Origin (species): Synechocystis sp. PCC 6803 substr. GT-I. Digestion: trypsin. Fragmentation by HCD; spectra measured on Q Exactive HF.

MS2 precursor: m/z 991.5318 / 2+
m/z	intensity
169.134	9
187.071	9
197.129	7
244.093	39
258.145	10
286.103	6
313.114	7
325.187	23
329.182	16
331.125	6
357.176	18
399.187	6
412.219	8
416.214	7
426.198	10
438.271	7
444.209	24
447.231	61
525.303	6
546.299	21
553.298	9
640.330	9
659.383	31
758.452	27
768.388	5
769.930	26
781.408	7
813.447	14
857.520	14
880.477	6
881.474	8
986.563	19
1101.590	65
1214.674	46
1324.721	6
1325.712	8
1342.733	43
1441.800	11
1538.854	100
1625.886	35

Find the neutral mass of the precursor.
The m/z less the proton mass (1.00728), all multiplied by 2, is 1981.049 Da.

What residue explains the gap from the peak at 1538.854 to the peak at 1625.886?
It works out to 87.032, which fits serine (S) (residue mass 87.032).

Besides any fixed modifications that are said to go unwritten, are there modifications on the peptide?
No modification to report.

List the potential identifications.
DAGLSPVQIDEVVLVGGGTR (prob. 0.99)

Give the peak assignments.
1538.85 y15 | 1101.59 y11 | 447.23 y5 | 1214.67 y12 | 1342.73 y13 | 244.09 b3 | 1625.89 y16 | 659.38 y7 | 758.45 y8 | 769.93 y15++ | 444.21 b5 | 325.19 internal PVQ | 546.30 y6 | 986.56 y10 | 357.18 b4 | 329.18 a4 | 857.52 y9 | 813.45 y16++ | 1441.80 y14 | 426.20 b5-H2O | 258.15 internal GLS | 169.13 internal PV-CO | 187.07 b2 | 640.33 b7 | 553.30 internal PVQID | 412.22 internal SPVQ | 1325.71 y13-NH3 | 881.47 b9 | 416.21 a5 | 197.13 internal PV | 438.27 internal PVQI | 1324.72 y13-H2O | 768.39 b8

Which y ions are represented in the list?
y5, y6, y7, y8, y9, y10, y11, y12, y13, y14, y15 and y16.

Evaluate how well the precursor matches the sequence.
The m/z should be 991.5313 in theory, so the error is +0.5 ppm.